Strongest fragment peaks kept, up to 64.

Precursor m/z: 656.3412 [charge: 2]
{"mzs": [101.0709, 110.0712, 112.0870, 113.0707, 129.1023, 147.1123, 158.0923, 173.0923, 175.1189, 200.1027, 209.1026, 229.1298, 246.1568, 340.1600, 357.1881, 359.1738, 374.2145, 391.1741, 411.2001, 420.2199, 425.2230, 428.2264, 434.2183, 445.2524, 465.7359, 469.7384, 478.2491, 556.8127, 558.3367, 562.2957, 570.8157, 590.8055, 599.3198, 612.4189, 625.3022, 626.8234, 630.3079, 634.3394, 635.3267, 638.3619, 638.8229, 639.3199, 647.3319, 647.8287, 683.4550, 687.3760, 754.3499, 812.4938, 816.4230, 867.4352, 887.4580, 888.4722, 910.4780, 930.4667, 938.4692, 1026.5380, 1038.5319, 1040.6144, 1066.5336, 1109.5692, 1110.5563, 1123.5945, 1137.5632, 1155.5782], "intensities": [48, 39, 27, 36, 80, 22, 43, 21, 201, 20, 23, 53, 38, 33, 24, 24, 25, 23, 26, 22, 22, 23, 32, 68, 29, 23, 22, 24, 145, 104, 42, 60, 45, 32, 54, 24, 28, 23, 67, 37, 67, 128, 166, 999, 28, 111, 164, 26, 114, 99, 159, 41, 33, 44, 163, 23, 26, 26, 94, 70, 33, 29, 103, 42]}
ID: NGPRAEEIAQAR
Probability correct: 99%
Mods: none
Chemical formula: C53H90N20O19
Calculated mass: 1310.6691 Da
Share of listed intensity explained: 77%
Cleavages seen: 10 of 11
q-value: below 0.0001
Protein: Secretion protein HlyD family protein (Amuc_1382, B2UKT3)
Position in protein: 102-113
Taxon: Akkermansia muciniphila
Order taken from the database: P3-R4
Ions assigned:
101.0709 → immonium Q
112.0870 → immonium R-NH3
158.0923 → y1-NH3+
175.1189 → y1+
200.1027 → internal AQ
229.1298 → y2-NH3+
246.1568 → y2+
357.1881 → y3-NH3+
374.2145 → y3+
425.2230 → b4+
428.2264 → y4-NH3+
434.2183 → b8++
445.2524 → y4+
469.7384 → b9++
478.2491 → b5-H2O+
558.3367 → y5+
562.2957 → y10-NH3++
570.8157 → y10++
590.8055 → y11-NH3++
599.3198 → y11++
625.3022 → b6+
647.3319 → p-H2O++
647.8287 → p-NH3++
687.3760 → y6+
754.3499 → b7+
816.4230 → y7+
867.4352 → b8+
887.4580 → y8+
910.4780 → a9+
938.4692 → b9+
1026.5380 → y9-NH3+
1038.5319 → a10+
1066.5336 → b10+
1109.5692 → a11+
1123.5945 → y10-NH3+
1137.5632 → b11+

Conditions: The sample was sourced from Akkermansia muciniphila ATCC BAA-835. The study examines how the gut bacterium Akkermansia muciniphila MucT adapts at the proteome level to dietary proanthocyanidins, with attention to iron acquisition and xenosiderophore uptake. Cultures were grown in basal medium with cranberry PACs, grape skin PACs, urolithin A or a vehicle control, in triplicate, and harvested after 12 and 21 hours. The peptides result from digestion with trypsin. These are HCD spectra acquired on Orbitrap Exploris 480.